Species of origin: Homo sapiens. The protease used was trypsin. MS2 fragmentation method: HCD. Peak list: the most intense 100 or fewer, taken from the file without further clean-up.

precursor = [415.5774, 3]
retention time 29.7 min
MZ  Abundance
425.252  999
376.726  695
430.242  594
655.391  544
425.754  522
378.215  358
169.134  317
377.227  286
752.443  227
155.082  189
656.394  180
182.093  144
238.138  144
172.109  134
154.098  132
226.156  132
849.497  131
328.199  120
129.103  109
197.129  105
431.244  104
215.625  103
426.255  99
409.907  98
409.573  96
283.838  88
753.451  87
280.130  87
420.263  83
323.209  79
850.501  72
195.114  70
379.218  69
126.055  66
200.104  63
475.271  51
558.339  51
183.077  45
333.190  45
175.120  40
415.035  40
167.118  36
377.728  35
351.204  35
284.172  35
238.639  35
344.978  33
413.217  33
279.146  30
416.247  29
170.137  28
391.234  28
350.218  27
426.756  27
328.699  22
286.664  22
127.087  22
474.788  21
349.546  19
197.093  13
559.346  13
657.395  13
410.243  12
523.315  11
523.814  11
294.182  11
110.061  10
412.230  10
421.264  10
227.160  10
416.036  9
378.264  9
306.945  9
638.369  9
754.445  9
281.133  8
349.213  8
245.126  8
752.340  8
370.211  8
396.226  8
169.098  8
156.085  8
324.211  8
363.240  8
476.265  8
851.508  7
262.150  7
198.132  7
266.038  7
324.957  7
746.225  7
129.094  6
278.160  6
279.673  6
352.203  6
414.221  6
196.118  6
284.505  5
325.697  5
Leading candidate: QAPVPPPKPASR
Est. probability: 99%
Modified residues: none | Elemental formula: C56H93N17O15 | Error: +5.3 ppm | Backbone bonds with an ion: 10 of 11 | Taxon: Homo sapiens | Precursor neutral mass: 1243.710 Da | Order taken from the database: Q1-A2
Peaks accounted for: 167.118 int(PP-CO), 169.098 int(AP), 169.134 int(PV-CO), 170.137 int(PV-CO) 13C, 172.109 a2, 175.120 y1, 182.093 b2-H2O, 183.077 b2-NH3, 195.114 int(PP), 196.118 int(PP) 13C, 197.129 int(PV), 198.132 int(PV) 13C, 200.104 b2, 215.625 y4^2+, 226.156 int(PK), 227.160 int(PK) 13C, 245.126 y2-NH3, 262.150 y2, 279.146 b3-H2O, 279.673 y5^2+, 280.130 b3-NH3, 281.133 b3-NH3 13C, 294.182 int(PVP), 323.209 int(PPK), 324.211 int(PPK) 13C, 328.199 y6^2+, 328.699 y6^2+ 13C, 333.190 y3, 349.213 y10^3+, 376.726 y7^2+, 377.227 y7^2+ 13C, 377.728 y7^2+ 13C2, 378.215 b4-H2O, 379.218 b4-H2O 13C, 391.234 int(PVPP), 396.226 b4, 409.573 p-H2O^3+, 409.907 p-H2O^3+ 13C, 410.243 p-H2O^3+ 13C2, 412.230 y4-H2O, 413.217 y4-NH3, 414.221 y4-NH3 13C, 420.263 int(PPPK), 421.264 int(PPPK) 13C, 425.252 y8^2+, 425.754 y8^2+ 13C, 426.255 y8^2+ 13C2, 426.756 y8^2+ 13C3, 430.242 y4, 431.244 y4 13C, 474.788 y9^2+, 475.271 b5-H2O, 523.315 y10^2+, 523.814 y10^2+ 13C, 558.339 y5, 559.346 y5 13C, 638.369 y6-NH3, 655.391 y6, 656.394 y6 13C, 657.395 y6 13C2, 752.443 y7, 753.451 y7 13C, 849.497 y8, 850.501 y8 13C, 851.508 y8 13C2